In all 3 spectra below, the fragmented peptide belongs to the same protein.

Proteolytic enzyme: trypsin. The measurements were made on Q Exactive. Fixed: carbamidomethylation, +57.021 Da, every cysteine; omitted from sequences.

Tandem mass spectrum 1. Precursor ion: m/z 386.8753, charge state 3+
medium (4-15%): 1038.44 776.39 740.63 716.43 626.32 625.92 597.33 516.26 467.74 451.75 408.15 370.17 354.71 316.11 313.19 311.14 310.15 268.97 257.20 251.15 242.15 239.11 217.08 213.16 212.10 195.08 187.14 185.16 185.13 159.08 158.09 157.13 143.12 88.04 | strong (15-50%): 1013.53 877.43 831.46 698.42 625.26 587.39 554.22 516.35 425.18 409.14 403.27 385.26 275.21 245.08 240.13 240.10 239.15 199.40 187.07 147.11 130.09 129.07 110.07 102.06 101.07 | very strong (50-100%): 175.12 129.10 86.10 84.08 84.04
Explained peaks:
86.10	Imm-L/I
84.04	Imm-E-H2O
84.08	Imm-K-NH3
129.10	y1-H2O
516.35	y4
554.22	b5-H2O
698.42	y6-H2O
425.18	b4-H2O
831.46	y7
587.39	y5
275.21	y2
147.11	y1
130.09	y1-NH3
102.06	Imm-E
385.26	y3-H2O
101.07	a1
240.10	b2-NH3
187.07	int AD
403.27	y3
625.26	b6-H2O
1013.53	y9-NH3
245.08	int DE
316.11	int ADE
157.13	int AL-CO
239.11	b2-H2O
716.43	y6
310.15	b3-H2O
311.14	b3-NH3
88.04	Imm-D
451.75	y8++
159.08	int AD-CO
242.15	int LQ
217.08	int DE-CO
313.19	int ALQ
185.13	int AL
257.20	y2-H2O
Likeliest peptide: QQADEALQKK (prob. 99%)

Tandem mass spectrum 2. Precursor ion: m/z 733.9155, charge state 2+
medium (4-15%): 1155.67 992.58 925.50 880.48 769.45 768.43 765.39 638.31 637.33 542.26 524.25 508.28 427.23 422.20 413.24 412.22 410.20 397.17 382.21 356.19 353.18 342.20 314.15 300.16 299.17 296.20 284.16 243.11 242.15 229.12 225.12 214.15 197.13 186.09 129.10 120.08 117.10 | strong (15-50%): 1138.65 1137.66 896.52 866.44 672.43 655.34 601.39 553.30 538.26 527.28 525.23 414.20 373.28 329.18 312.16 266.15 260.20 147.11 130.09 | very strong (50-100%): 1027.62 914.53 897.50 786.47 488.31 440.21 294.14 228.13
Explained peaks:
1027.62	y9
786.47	y7
440.21	b4
897.50	y8-NH3
294.14	b3-H2O
488.31	y4
914.53	y8
228.13	int VQ
329.18	int TVQ
866.44	b8
672.43	y6
312.16	b3
147.11	y1
601.39	y5
1137.66	y10-H2O
373.28	y3
553.30	b5
414.20	int NAID
260.20	y2
130.09	y1-NH3
896.52	y8-H2O
1138.65	y10-NH3
129.10	y1-H2O
284.16	a3
769.45	y7-NH3
229.12	int ID
1155.67	y10
342.20	int IDL
242.15	int QL
427.23	int LQNA
412.22	a4
300.16	int AID
214.15	int QL-CO
314.15	int QNA
413.24	int AIDL
422.20	b4-H2O
243.11	int QN
299.17	int NAI
186.09	int NA
356.19	int LQN
Likeliest peptide: (pyro)-QTVQLQNAIDLLK (prob. 99%)

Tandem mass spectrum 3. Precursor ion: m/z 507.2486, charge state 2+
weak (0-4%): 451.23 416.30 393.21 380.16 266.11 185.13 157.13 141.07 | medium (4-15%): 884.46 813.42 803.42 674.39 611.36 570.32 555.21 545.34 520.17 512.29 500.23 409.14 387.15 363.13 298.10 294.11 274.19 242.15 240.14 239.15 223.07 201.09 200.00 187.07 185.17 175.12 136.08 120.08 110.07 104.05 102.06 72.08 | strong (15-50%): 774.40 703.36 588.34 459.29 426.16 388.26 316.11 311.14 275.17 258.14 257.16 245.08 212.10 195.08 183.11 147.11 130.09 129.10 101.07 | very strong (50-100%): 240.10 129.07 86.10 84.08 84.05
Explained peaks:
240.10	b2
84.05	a1
84.08	Imm-K-NH3
86.10	Imm-L/I
258.14	y2-NH3
129.10	y1-H2O
316.11	int ADE
459.29	y4
703.36	y6
774.40	y7
147.11	y1
588.34	y5
275.17	y2
212.10	a2
130.09	y1-NH3
245.08	int DE
257.16	y2-H2O
388.26	y3
311.14	b3
426.16	b4
101.07	Imm-Q
387.15	int ADEA
570.32	y5-H2O
102.06	Imm-E
187.07	int AD
242.15	int LQ
294.11	b3-NH3
223.07	b2-NH3
409.14	b4-NH3
201.09	int EA
298.10	int ADE-H2O
555.21	b5
185.13	int AL
157.13	int AL-CO
Likeliest peptide: (pyro)-QQADEALQK (prob. 99%)

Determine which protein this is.
S46 family peptidase (FUT82_12200, A0A0B7GRI3, Treponema phagedenis).

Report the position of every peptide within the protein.
QQADEALQK (149-157), QQADEALQKK (149-158), QTVQLQNAIDLLK (379-391).

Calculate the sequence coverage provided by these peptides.
23 of 489 residues, which is 5%.